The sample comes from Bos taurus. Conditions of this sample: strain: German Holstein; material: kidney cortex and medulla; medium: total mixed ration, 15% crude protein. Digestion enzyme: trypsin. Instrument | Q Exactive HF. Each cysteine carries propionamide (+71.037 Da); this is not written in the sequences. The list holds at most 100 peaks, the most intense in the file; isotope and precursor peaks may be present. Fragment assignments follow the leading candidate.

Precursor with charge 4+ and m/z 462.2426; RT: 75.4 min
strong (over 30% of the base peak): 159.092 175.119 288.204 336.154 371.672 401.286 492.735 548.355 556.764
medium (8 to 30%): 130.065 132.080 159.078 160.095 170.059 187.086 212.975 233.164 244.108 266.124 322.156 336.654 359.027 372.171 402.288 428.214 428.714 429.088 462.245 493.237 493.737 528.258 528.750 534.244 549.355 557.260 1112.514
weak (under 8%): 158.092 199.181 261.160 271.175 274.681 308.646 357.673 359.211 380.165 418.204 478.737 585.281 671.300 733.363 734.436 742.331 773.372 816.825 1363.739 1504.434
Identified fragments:
y1: 175.12
y2: 288.20
y3: 401.29
y4: 548.36
y4^2: 274.68
y5: 734.44
b2: 266.12
b3: 380.17
b5: 534.24
b6: 671.30
b6^2: 336.15
b7: 742.33
b7^2: 371.67
b8^2: 428.21
b9^2: 492.74
b10^2: 528.26
b11: 1112.51
b11^2: 556.76
y1-17: 158.09
y2-17: 271.18
y5-17^2: 359.21
precursor^4: 462.25
int. FL-28: 233.16
int. GW: 244.11
int. FL: 261.16
immonium W: 159.09
immonium W M+1: 160.10
b6^2 M+1: 336.65
b7^2 M+1: 372.17
y3 M+1: 402.29
b8^2 M+1: 428.71
b9^2 M+1: 493.24
b9^2 M+2: 493.74
y4 M+1: 549.36
b11^2 M+1: 557.26
First choice: HQNPGHALEAGWFLLR, 99%
Formula: C85H124N26O21
Calculated monoisotopic mass: 1844.9434 Da
Backbone bonds with an ion: 13 of 15
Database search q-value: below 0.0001
Protein match: N-acylglucosamine 2-epimerase (RENBP, Q2KIS1)
Location: 243-258
Neutral mass: 1844.941 Da
Order not fixed by the main ion series: H1-Q2, P4-G5